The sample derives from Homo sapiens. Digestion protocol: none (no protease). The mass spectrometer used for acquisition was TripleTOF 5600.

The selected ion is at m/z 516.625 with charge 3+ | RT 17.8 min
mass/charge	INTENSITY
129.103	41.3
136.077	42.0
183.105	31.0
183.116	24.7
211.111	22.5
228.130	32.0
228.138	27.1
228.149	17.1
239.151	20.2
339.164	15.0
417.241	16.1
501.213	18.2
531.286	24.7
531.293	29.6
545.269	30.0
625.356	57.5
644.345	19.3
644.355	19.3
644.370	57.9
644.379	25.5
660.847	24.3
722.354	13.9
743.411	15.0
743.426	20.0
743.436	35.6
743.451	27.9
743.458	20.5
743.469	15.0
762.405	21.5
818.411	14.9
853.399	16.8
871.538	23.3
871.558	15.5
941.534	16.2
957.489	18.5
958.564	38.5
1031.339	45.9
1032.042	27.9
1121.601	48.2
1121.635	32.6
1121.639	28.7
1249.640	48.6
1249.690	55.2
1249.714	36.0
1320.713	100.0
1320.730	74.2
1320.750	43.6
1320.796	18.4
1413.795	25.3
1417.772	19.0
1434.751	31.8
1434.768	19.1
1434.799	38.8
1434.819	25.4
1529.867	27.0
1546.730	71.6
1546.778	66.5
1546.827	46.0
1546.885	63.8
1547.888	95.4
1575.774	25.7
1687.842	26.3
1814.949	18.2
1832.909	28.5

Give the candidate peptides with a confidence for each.
LNAGAYSKVVQERL
ID confidence: 0.99

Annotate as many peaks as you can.
y3 at 417.241; y5 at 644.370; y6 at 743.436; y7 at 871.538; y8 at 958.564; y9 at 1121.635; y11 at 1249.690; y11^2+ at 625.356; y12 at 1320.730; y13 at 1434.768; b2 at 228.138; y8-NH3 at 941.534; y13-NH3 at 1417.772; b2-NH3 at 211.111; b4-NH3 at 339.164; immonium Y at 136.077

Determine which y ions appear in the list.
y3, y5, y6, y7, y8, y9, y11, y12 and y13.